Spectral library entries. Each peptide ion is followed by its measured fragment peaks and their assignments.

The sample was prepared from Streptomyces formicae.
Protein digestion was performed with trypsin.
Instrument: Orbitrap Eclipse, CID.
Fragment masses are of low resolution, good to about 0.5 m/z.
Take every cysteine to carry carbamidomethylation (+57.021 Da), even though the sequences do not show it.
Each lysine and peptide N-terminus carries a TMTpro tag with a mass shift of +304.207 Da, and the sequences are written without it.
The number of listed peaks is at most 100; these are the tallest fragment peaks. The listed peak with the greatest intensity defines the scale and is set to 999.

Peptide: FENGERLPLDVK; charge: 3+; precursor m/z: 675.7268
```text
(230.08 30)
(305.20 34)
(373.16 22)
(388.32 28)
(418.38 23)
(446.35 22)
(451.27 244) = y1
(452.26 61)
(505.25 28)
(519.29 142) = b6^2
(519.89 48)
(538.32 37)
(549.34 36)
(550.39 687) = y2
(551.36 92) = y2 M+1
(561.67 25)
(562.29 93)
(564.24 31)
(572.96 113) = y7^2
(575.83 50) = b7^2
(576.27 46)
(580.70 40)
(581.30 91) = b2
(601.42 45)
(623.34 253)
(631.40 92)
(632.09 80)
(634.02 60)
(635.37 49)
(637.65 234) = y8^2
(640.77 478)
(647.42 158) = y3-H2O
(649.46 88)
(652.28 39)
(654.84 65)
(655.27 55)
(658.39 65)
(660.49 59)
(663.63 42)
(664.04 46)
(664.44 76)
(665.84 48)
(666.88 66)
(702.48 30)
(722.89 121) = y10^2
(723.48 55)
(729.81 23)
(731.93 22)
(737.79 24)
(738.39 999) = b10^2
(738.93 571)
(739.86 52)
(751.43 25)
(752.31 21)
(780.33 26)
(787.38 44)
(787.89 94) = b11^2 or y11^2
(788.42 59)
(837.43 47)
(861.05 33)
(861.55 20)
(875.54 130) = y5
(876.25 20)
(876.59 20)
(878.88 21)
(881.43 73) = b5
(882.34 29) = b5 M+1
(889.45 30)
(896.94 23)
(897.40 47)
(897.94 34)
(898.45 86)
(898.91 64)
(899.41 21)
(924.45 54)
(924.95 55)
(925.39 54)
(925.97 64)
(926.48 69)
(927.01 42)
(932.44 63)
(932.97 549)
(933.50 586)
(934.05 415)
(934.51 613)
(934.98 679)
(935.48 569)
(936.00 334)
(936.59 93)
(948.01 41)
(948.46 48)
(949.02 54)
(978.48 46)
(988.63 41) = y6
(1133.54 40)
(1195.70 22)
(1315.59 22)
(1318.46 25)
(1475.76 63) = b10
(1476.66 30) = b10 M+1
```
Confidence: firm, 99%